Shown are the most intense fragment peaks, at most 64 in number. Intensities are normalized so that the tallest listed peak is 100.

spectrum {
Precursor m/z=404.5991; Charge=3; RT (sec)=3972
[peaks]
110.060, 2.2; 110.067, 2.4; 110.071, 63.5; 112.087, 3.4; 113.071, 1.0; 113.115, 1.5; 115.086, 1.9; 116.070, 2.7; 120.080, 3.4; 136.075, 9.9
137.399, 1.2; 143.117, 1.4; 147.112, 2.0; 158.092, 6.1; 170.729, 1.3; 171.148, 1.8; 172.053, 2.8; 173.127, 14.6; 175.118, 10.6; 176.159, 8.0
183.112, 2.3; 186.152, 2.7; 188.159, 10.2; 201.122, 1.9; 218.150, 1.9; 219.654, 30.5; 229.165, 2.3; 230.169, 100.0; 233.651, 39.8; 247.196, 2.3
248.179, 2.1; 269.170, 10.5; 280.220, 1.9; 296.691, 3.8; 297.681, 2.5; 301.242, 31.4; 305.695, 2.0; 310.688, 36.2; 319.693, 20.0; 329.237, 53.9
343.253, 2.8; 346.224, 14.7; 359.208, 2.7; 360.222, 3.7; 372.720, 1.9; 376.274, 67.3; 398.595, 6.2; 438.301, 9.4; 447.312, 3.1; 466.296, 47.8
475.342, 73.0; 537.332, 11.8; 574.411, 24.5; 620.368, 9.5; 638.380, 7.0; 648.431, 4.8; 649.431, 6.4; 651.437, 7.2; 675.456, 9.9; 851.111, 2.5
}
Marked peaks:
| m/z | ion |
|---|---|
| 110.071 | H immonium |
| 173.127 | internal TV-CO |
| 183.112 | internal TV-H2O |
| 201.122 | internal TV |
| 230.169 | intact tag |
| 233.651 | b(2)++ |
| 269.170 | b(3)++ |
| 301.242 | a(1) |
| 310.688 | b(4)-H2O++ |
| 319.693 | b(4)++ |
| 329.237 | b(1) |
| 360.222 | b(5)-H2O++ |
| 376.274 | y(1) |
| 398.595 | precursor-H2O+++ |
| 438.301 | a(2) |
| 466.296 | b(2) |
| 475.342 | y(2) |
| 537.332 | b(3) |
| 574.411 | y(3) |
| 620.368 | b(4)-H2O |
| 638.380 | b(4) |
| 675.456 | y(4) |
First choice: (+229.16)-VHATVVK(+229.16) - 99%
Chemical formula: C50[13C]8H100N12[15N]2O13
Precursor mass error: -4.0 ppm
Matched intensity: 79%
Backbone bonds with an ion: 6 of 6
Measured neutral mass: 1210.775 Da

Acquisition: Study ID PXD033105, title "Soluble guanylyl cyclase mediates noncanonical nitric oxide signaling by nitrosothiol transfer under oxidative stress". Species listed for the study: Mus musculus and Rattus norvegicus. Digested with trypsin. These spectra were measured on Q Exactive HF.